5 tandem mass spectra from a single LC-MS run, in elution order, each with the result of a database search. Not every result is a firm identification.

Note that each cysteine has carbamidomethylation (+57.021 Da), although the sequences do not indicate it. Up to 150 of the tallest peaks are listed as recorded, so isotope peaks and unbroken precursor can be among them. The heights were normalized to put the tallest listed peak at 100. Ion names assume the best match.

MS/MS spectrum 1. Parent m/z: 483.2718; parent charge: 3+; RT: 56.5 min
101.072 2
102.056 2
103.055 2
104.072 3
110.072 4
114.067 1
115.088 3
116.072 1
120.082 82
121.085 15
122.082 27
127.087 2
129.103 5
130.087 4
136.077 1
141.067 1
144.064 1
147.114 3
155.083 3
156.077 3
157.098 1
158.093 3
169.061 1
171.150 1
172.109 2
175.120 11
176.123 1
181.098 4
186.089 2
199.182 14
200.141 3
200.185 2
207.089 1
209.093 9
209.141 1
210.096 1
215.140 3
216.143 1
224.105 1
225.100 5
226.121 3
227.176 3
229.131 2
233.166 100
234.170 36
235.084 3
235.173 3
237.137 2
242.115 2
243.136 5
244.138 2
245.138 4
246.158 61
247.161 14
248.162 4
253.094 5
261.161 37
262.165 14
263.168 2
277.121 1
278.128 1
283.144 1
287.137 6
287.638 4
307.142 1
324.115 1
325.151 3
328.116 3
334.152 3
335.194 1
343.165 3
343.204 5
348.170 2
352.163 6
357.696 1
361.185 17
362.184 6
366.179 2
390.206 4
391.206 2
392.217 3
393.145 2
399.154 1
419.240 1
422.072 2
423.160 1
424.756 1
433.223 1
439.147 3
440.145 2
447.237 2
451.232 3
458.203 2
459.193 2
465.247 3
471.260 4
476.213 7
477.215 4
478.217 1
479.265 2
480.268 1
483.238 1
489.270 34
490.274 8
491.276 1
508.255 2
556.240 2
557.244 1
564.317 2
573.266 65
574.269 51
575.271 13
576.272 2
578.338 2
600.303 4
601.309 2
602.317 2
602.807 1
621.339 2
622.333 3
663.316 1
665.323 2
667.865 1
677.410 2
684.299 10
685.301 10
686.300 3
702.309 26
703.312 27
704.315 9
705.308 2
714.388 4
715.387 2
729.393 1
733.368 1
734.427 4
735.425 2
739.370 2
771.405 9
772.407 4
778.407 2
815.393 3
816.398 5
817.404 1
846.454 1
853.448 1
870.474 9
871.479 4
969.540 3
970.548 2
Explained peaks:
147.114 y(1)
335.194 y(3)
392.217 y(4)
489.270 y(5)
245.138 y(5)++
714.388 y(7)
357.696 y(7)++
771.405 y(8)
870.474 y(9)
969.540 y(10)
667.865 y(13)++
227.176 b(2)
479.265 b(4)
578.338 b(5)
677.410 b(6)
734.427 b(7)
129.103 y(1)-H2O
130.087 y(1)-NH3
116.072 y(2)-NH3++
471.260 y(5)-H2O
600.303 y(6)-NH3
853.448 y(9)-NH3
602.807 y(12)-NH3++
199.182 a(2)
101.072 Imm-Q
110.072 Imm-H
200.185 a(2) isotope
480.268 b(4) isotope
490.274 y(5) isotope
491.276 y(5) 2nd isotope
601.309 y(6)-NH3 isotope
715.387 y(7) isotope
735.425 b(7) isotope
772.407 y(8) isotope
871.479 y(9) isotope
970.548 y(10) isotope
Putative IDs: {"LLN(deam)HVVGPQPGSTK": 0.98}

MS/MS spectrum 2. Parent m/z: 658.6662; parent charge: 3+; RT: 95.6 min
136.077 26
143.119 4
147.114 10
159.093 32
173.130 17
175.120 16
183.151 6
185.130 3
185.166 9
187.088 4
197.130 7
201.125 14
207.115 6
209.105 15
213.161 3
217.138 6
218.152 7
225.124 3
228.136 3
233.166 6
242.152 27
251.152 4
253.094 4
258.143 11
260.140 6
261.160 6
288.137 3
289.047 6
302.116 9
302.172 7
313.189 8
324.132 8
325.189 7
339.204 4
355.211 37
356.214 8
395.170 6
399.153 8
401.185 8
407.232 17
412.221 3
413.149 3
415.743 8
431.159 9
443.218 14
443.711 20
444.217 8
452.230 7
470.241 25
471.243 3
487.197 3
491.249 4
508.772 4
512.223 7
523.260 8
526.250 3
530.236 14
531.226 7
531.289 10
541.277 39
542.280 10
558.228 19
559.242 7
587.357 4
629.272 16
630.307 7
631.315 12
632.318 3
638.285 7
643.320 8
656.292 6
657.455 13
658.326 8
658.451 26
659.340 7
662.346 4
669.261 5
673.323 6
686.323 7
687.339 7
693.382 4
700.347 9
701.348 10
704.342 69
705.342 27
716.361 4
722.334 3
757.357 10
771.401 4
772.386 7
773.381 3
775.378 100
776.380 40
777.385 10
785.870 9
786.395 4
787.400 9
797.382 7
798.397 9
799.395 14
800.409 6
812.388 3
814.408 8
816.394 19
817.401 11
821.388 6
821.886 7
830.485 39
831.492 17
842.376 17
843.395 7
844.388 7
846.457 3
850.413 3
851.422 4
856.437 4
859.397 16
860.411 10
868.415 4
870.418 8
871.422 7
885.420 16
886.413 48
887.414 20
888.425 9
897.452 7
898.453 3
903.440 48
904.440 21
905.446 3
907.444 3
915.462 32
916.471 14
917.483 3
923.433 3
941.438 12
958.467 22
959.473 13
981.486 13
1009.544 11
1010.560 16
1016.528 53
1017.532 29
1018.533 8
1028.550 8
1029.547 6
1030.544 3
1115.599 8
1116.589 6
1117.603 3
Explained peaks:
147.114 y(1)
218.152 y(2)
355.211 y(3)
470.241 y(4)
541.277 y(5)
704.342 y(6)
775.378 y(7)
903.440 y(8)
1016.528 y(9)
508.772 y(9)++
1115.599 y(10)
673.323 b(6)
859.397 b(7)
958.467 b(8)
201.125 y(2)-NH3
452.230 y(4)-H2O
523.260 y(5)-H2O
686.323 y(6)-H2O
885.420 y(8)-H2O
886.413 y(8)-NH3
443.218 y(8)-H2O++
443.711 y(8)-NH3++
700.347 y(12)-NH3++
412.221 b(4)-NH3
656.292 b(6)-NH3
842.376 b(7)-NH3
941.438 b(8)-NH3
870.418 b(15)-NH3++
185.166 int. VL-CO
209.105 int. HA
213.161 int. VL
242.152 int. LQ
253.094 int. DH
302.116 int. DW
313.189 int. LQA
324.132 int. ADH
395.170 int. ADHA
401.185 int. DWV
413.149 int. EDW-H2O
431.159 int. EDW
487.197 int. YADH
136.077 Imm-Y
159.093 Imm-W
356.214 y(3) isotope
444.217 y(8)-NH3++ isotope
471.243 y(4) isotope
542.280 y(5) isotope
705.342 y(6) isotope
776.380 y(7) isotope
777.385 y(7) 2nd isotope
887.414 y(8)-NH3 isotope
888.425 y(8)-NH3 2nd isotope
904.440 y(8) isotope
905.446 y(8) 2nd isotope
959.473 b(8) isotope
1017.532 y(9) isotope
1018.533 y(9) 2nd isotope
Putative IDs: {"(carb)-SGLKEDWVLQAYADHAK": 0.45, "SGLK(carb)EDWVLQAYADHAK": 0.30}
The fragments leave the site open.

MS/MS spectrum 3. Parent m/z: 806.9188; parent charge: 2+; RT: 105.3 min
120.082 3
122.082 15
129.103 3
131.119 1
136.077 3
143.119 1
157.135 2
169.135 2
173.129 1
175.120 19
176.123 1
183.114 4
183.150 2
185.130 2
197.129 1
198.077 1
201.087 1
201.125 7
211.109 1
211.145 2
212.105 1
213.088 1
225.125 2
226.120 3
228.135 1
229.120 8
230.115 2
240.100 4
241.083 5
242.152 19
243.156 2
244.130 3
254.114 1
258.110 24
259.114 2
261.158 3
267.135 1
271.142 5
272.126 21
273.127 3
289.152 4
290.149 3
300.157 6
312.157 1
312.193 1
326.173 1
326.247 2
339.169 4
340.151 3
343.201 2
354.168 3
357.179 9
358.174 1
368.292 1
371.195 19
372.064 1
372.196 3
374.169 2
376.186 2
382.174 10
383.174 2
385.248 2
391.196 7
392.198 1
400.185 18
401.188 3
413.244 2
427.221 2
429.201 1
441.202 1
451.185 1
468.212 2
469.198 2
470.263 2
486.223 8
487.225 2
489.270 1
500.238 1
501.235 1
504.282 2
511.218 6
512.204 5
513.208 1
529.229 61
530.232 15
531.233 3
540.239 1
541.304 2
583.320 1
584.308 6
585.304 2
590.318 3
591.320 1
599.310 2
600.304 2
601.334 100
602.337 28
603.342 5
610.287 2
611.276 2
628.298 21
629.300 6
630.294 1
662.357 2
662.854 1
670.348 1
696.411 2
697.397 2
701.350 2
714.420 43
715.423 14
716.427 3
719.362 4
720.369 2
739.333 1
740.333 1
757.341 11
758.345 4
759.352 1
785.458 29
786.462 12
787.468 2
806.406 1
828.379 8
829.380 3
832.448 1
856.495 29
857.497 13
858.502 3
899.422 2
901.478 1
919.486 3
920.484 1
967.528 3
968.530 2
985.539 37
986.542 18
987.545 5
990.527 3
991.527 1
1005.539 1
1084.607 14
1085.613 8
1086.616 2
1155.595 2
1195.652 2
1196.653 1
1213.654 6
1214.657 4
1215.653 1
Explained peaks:
175.120 y(1)
290.149 y(2)
391.196 y(3)
504.282 y(4)
601.334 y(5)
714.420 y(6)
785.458 y(7)
856.495 y(8)
985.539 y(9)
1084.607 y(10)
1213.654 y(11)
272.126 b(2)
400.185 b(3)
529.229 b(4)
628.298 b(5)
757.341 b(6)
828.379 b(7)
899.422 b(8)
374.169 y(3)-NH3
583.320 y(5)-H2O
584.308 y(5)-NH3
696.411 y(6)-H2O
697.397 y(6)-NH3
967.528 y(9)-H2O
662.357 y(12)-H2O++
254.114 b(2)-H2O
382.174 b(3)-H2O
511.218 b(4)-H2O
512.204 b(4)-NH3
610.287 b(5)-H2O
611.276 b(5)-NH3
739.333 b(6)-H2O
244.130 a(2)
501.235 a(4)
600.304 a(5)
157.135 int. AL-CO
183.150 int. LP-CO
185.130 int. AL
201.087 int. EA
201.125 int. EV-CO
211.109 int. EV-H2O
211.145 int. LP
229.120 int. EV
230.115 int. QE-CO
240.100 int. QE-H2O
242.152 int. LQ
258.110 int. QE
300.157 int. VEA
312.193 int. PIT
339.169 int. QEV-H2O
357.179 int. QEV
371.195 int. LQE
427.221 int. PITD
429.201 int. EVEA
470.263 int. LQEV
486.223 int. QEVE
176.123 y(1) isotope
243.156 int. LQ isotope
259.114 int. QE isotope
273.127 b(2) isotope
372.196 int. LQE isotope
383.174 b(3)-H2O isotope
392.198 y(3) isotope
401.188 b(3) isotope
487.225 int. QEVE isotope
513.208 b(4)-NH3 isotope
530.232 b(4) isotope
531.233 b(4) 2nd isotope
602.337 y(5) isotope
603.342 y(5) 2nd isotope
629.300 b(5) isotope
662.854 y(12)-H2O++ isotope
715.423 y(6) isotope
716.427 y(6) 2nd isotope
740.333 b(6)-H2O isotope
758.345 b(6) isotope
759.352 b(6) 2nd isotope
786.462 y(7) isotope
787.468 y(7) 2nd isotope
829.380 b(7) isotope
857.497 y(8) isotope
858.502 y(8) 2nd isotope
968.530 y(9)-H2O isotope
986.542 y(9) isotope
987.545 y(9) 2nd isotope
1085.613 y(10) isotope
1086.616 y(10) 2nd isotope
1214.657 y(11) isotope
1215.653 y(11) 2nd isotope
Putative IDs: {"(carb)-DLQEVEAALPITDR": 0.75}

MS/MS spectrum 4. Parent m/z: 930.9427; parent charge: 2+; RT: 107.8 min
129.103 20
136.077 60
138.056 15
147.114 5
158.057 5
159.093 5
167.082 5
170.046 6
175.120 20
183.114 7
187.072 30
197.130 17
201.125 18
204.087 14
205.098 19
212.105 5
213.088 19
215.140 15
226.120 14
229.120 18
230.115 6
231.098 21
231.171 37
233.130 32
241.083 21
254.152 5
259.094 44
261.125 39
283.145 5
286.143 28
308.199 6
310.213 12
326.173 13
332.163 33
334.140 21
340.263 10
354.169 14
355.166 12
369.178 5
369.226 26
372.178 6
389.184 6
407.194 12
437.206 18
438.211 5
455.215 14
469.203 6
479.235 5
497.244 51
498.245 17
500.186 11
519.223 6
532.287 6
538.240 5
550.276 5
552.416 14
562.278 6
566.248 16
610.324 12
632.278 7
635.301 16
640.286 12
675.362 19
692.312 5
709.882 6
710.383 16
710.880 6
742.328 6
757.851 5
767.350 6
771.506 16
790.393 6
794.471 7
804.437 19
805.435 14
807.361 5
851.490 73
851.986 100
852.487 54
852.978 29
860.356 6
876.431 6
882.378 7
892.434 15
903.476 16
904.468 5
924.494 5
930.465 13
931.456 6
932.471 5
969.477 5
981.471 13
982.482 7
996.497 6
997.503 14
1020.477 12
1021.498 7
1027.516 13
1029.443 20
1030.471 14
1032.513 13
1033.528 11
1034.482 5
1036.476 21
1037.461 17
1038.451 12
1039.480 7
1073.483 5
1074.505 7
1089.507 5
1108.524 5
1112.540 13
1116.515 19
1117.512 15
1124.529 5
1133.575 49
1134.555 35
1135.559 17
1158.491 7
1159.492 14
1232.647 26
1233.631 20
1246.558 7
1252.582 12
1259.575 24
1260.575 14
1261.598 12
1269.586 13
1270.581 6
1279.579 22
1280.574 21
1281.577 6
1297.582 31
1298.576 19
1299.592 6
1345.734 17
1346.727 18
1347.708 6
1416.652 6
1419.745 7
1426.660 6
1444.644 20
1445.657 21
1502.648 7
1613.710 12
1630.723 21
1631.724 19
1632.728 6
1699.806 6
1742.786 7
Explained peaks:
231.171 y(2)
997.503 y(8)
1112.540 y(9)
259.094 b(2)
372.178 b(3)
1020.477 b(8)
1297.582 b(10)
1444.644 b(11)
1630.723 b(13)
241.083 b(2)-H2O
354.169 b(3)-H2O
455.215 b(4)-H2O
1116.515 b(9)-H2O
1279.579 b(10)-H2O
640.286 b(10)-H2O++
1426.660 b(11)-H2O
742.328 b(12)-H2O++
1613.710 b(13)-NH3
807.361 b(13)-NH3++
231.098 a(2)
1269.586 a(10)
1416.652 a(11)
286.143 int. GEV
334.140 int. FGE
136.077 Imm-Y
1117.512 b(9)-H2O isotope
1270.581 a(10) isotope
1280.574 b(10)-H2O isotope
1281.577 b(10)-H2O 2nd isotope
1298.576 b(10) isotope
1445.657 b(11) isotope
1631.724 b(13) isotope
1632.728 b(13) 2nd isotope
Putative IDs: {"EELTEFDRNYFGEVL": 0.99}

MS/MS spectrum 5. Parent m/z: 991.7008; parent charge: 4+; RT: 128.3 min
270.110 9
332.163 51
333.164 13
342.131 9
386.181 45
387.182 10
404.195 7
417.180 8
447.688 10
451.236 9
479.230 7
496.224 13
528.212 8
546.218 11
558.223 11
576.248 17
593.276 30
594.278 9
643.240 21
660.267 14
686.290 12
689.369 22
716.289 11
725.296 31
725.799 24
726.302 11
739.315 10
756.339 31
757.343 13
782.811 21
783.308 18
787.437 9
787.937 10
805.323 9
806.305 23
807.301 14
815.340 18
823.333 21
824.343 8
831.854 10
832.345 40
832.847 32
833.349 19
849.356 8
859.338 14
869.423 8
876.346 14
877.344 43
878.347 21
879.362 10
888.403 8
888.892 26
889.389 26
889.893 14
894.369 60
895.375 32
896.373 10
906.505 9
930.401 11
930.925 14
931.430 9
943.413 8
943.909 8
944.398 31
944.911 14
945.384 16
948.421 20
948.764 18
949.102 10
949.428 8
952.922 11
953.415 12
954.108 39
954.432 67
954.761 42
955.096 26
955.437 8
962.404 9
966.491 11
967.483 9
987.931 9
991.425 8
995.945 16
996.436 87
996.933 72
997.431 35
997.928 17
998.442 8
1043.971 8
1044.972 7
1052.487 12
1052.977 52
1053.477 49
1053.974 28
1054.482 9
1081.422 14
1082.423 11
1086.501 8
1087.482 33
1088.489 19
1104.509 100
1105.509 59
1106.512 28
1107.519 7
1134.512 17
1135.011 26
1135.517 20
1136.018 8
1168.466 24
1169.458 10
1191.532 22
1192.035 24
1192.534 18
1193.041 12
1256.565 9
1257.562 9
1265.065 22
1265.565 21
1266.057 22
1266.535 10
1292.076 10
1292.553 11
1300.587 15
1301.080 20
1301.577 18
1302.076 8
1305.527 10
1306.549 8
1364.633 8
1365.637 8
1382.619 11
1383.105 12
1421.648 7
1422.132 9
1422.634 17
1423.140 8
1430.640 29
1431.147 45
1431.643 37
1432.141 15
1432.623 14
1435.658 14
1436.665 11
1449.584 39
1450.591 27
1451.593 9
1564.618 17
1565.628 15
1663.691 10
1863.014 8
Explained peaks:
386.181 y(4)
558.223 y(6)
686.290 y(7)
815.340 y(8)
1168.466 y(11)
1305.527 y(12)
1449.584 y(14)
725.296 y(14)++
1564.618 y(15)
782.811 y(15)++
1663.691 y(16)
832.345 y(16)++
888.892 y(17)++
952.922 y(18)++
996.436 y(19)++
1052.977 y(20)++
1134.512 y(21)++
1191.532 y(22)++
1265.065 y(23)++
1300.587 y(24)++
1430.640 y(26)++
954.108 y(26)+++
417.180 b(4)
546.218 b(5)
660.267 b(6)
823.333 b(7)
894.369 b(8)
1104.509 b(10)
1364.633 b(12)
1435.658 b(13)
716.289 y(14)-H2O++
944.398 y(18)-NH3++
987.931 y(19)-NH3++
1043.971 y(20)-H2O++
1256.565 y(23)-NH3++
1292.076 y(24)-NH3++
1421.648 y(26)-H2O++
1422.132 y(26)-NH3++
528.212 b(5)-H2O
643.240 b(6)-NH3
805.323 b(7)-H2O
806.305 b(7)-NH3
877.344 b(8)-NH3
1086.501 b(10)-H2O
1087.482 b(10)-NH3
270.110 int. GPD
332.163 int. YAP
342.131 int. PDE
479.230 int. PYAF
496.224 int. YAFN
593.276 int. PYAFN
689.369 int. PIPYAF
756.339 int. PYAFNY
333.164 int. YAP isotope
387.182 y(4) isotope
594.278 int. PYAFN isotope
725.799 y(14)++ isotope
726.302 y(14)++ 2nd isotope
757.343 int. PYAFNY isotope
783.308 y(15)++ isotope
824.343 b(7) isotope
832.847 y(16)++ isotope
833.349 y(16)++ 2nd isotope
878.347 b(8)-NH3 isotope
889.389 y(17)++ isotope
889.893 y(17)++ 2nd isotope
895.375 b(8) isotope
896.373 b(8) 2nd isotope
996.933 y(19)++ isotope
997.431 y(19)++ 2nd isotope
997.928 y(19)++ 3rd isotope
1053.477 y(20)++ isotope
1053.974 y(20)++ 2nd isotope
1054.482 y(20)++ 3rd isotope
1088.489 b(10)-NH3 isotope
1105.509 b(10) isotope
1106.512 b(10) 2nd isotope
1107.519 b(10) 3rd isotope
1135.011 y(21)++ isotope
1135.517 y(21)++ 2nd isotope
1136.018 y(21)++ 3rd isotope
1192.035 y(22)++ isotope
1192.534 y(22)++ 2nd isotope
1193.041 y(22)++ 3rd isotope
1265.565 y(23)++ isotope
1266.057 y(23)++ 2nd isotope
1301.080 y(24)++ isotope
1301.577 y(24)++ 2nd isotope
1302.076 y(24)++ 3rd isotope
1365.637 b(12) isotope
1422.634 y(26)-NH3++ isotope
1423.140 y(26)-NH3++ 2nd isotope
1431.147 y(26)++ isotope
1431.643 y(26)++ 2nd isotope
1432.141 y(26)++ 3rd isotope
1436.665 b(13) isotope
1450.591 y(14) isotope
1451.593 y(14) 2nd isotope
1565.628 y(15) isotope
Putative IDs: {"FGPDENYAPIPYAFNYLSQLVDGSHSHEEQGDGN(-nh3)GR": 0.70}

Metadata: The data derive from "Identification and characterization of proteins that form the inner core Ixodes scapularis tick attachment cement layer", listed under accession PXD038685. Species listed for the study: Ixodes scapularis and Oryctolagus cuniculus. The study identifies proteins forming the inner core layer of Ixodes scapularis attachment cement, aiming to find targets whose disruption would prevent tick feeding. Cement was isolated by laser-capture microdissection from cryosections of rabbit skin biopsies at sites where adult female ticks had been attached for 6 h or 24 h, and proteins were identified by LC-MS/MS, with unfed tick mouthparts used for comparison. Conditions of this sample: extract: urea protein extract, trypsin digest. Digest: trypsin. Spectra from Q Exactive HF.